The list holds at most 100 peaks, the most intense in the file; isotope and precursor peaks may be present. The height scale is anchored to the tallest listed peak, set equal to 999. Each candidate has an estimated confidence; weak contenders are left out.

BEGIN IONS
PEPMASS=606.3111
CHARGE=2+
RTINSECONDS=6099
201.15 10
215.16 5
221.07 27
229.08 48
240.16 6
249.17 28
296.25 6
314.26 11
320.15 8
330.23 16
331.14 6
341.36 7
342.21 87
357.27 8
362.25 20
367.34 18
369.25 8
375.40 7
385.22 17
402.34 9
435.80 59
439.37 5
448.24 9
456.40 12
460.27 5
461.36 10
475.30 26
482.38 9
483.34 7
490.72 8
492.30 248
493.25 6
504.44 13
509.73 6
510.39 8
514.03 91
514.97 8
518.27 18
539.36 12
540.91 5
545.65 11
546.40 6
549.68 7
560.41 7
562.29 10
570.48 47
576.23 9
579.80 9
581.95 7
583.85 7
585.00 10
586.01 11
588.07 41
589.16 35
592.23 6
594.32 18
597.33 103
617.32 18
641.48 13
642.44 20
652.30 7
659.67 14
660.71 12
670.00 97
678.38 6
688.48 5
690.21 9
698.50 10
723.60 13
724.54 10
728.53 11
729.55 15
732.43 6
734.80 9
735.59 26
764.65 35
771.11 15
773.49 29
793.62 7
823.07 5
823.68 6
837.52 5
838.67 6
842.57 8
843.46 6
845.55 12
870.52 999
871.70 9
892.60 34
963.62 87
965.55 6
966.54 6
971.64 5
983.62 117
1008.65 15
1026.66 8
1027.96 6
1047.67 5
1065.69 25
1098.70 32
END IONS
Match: IDIPMQFYGK, probability 99%
Modifications: none | Formula: C57H86N12O15S | Calculated monoisotopic mass: 1210.6056 Da | Error: +1.7 ppm | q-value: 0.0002 | Stretches of unproven order: F7-G9
Assigned peaks:
y7	870.52
y8++	492.30
y8	983.62
prec-H2O++	597.33
y4	514.03
b3	342.21
y7++	435.80
b2	229.08
b5	570.48
y9	1098.70
y6	773.49
b9	1065.69
y5	642.44
y7 M+1	871.70
y4 M+1	514.97

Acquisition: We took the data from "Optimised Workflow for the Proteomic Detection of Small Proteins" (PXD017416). This one is from Bacillus subtilis subsp. subtilis str. 168. The protease here was trypsin. Fragmentation | CID. Fragment m/z values are accurate only to about 0.5.